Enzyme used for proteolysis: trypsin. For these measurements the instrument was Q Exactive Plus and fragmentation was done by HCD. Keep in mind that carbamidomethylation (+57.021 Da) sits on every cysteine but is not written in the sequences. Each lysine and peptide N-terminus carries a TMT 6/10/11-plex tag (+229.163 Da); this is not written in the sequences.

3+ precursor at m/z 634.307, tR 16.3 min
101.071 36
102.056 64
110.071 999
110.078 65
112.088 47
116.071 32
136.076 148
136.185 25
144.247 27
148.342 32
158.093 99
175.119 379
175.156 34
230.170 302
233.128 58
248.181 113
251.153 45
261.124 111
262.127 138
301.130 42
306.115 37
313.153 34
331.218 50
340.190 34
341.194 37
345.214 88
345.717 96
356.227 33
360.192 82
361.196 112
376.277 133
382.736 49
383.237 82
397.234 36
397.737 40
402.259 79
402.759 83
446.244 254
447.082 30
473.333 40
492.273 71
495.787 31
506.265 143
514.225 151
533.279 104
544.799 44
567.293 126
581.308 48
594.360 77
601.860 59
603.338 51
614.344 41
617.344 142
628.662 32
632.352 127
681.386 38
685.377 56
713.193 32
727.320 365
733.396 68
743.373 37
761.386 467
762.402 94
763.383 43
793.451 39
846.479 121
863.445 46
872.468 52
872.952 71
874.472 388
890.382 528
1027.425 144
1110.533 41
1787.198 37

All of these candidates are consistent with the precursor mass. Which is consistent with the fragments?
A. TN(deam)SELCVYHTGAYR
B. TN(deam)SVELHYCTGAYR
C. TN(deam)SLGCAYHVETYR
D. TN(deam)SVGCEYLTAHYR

B, which is TN(deam)SVELHYCTGAYR. Matched b and y ions stand at 5 for A, 12 for B, 4 for C and 5 for D.

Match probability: 99%
Fragment annotation: [(102.06, "E immonium"), (110.07, "H immonium"), (112.09, "R-NH3 immonium"), (136.08, "Y immonium"), (158.09, "y1-NH3"), (175.12, "y1"), (230.17, "cleaved tag"), (301.13, "int HY"), (331.22, "b1"), (446.24, "b2"), (506.27, "b7++"), (514.23, "y8++"), (533.28, "b3"), (567.29, "y5"), (632.35, "b4"), (727.32, "y6"), (733.40, "a5"), (743.37, "b5-H2O"), (761.39, "b5"), (846.48, "a6"), (874.47, "b6"), (890.38, "y7")]